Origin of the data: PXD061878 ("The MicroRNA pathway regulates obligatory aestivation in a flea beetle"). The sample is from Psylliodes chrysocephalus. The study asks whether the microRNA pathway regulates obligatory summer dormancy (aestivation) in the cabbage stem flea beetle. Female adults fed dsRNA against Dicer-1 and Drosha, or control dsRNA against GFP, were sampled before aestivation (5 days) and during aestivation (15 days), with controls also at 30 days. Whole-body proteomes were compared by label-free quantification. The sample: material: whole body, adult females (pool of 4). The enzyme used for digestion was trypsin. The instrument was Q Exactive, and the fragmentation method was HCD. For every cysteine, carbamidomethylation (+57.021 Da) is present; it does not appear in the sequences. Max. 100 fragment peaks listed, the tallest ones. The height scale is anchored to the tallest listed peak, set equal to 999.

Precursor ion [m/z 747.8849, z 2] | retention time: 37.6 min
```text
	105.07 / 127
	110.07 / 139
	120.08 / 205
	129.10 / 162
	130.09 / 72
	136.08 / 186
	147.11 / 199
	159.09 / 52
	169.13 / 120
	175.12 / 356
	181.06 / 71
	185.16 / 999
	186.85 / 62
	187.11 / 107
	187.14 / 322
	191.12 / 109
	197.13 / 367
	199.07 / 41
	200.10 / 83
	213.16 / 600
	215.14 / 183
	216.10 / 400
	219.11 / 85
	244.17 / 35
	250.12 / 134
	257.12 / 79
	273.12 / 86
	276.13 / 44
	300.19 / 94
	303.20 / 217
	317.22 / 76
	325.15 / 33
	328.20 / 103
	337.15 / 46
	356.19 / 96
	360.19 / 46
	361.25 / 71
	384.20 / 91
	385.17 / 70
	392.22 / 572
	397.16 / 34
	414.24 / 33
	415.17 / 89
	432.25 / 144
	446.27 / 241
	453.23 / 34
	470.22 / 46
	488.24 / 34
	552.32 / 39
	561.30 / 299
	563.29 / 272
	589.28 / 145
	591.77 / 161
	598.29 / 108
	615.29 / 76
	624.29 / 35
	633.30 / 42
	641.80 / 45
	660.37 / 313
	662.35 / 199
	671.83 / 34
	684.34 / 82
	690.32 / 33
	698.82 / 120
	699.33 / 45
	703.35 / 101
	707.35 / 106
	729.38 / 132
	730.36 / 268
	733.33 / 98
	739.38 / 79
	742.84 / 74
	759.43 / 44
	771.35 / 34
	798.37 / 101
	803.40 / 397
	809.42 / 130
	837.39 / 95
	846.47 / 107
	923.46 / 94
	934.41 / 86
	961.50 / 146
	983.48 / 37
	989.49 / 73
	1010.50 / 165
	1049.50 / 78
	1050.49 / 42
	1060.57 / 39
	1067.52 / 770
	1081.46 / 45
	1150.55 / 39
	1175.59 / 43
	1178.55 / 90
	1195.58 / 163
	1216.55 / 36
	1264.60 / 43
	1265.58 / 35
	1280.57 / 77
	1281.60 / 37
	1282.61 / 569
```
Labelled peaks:
- 147.11: y1 +K
- 303.20: y3 +GV
- 432.25: y4 +E
- 563.29: y5 +M
- 662.35: y6 +V
- 809.42: y7 +F
- 923.46: y8 +N
- 1010.50: y9 +S
- 1067.52: y10 +G
- 1195.58: y11 +Q
- 598.29: y11 2+
- 1282.61: y12 +S
- 641.80: y12 2+
- 213.16: b2 +LV
- 300.19: b3 +S
- 129.10: y1-H2O
- 130.09: y1-NH3
- 414.24: y4-H2O
- 453.23: y8-H2O 2+
- 1049.50: y10-H2O
- 1050.49: y10-NH3
- 1178.55: y11-NH3
- 589.28: y11-H2O 2+
- 1264.60: y12-H2O
- 1265.58: y12-NH3
- 633.30: y12-NH3 2+
- 185.16: a2
- 739.38: prec-NH3 2+
- 187.11: int VS
- 216.10: int SQ
- 273.12: int SQG
- 120.08: imm F
Likeliest peptide: LVSQGSNFVMEGVK
How sure: 99%
Next best: none found
Molecular formula: C65H107N17O21S
Cleavages seen: 11 of 13
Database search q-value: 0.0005
Source protein: Protein sly1 homolog (PSYICH_LOCUS4762, A0A9P0CQA4)
Species: Psylliodes chrysocephalus
Order taken from the database: L1-V2, G12-V13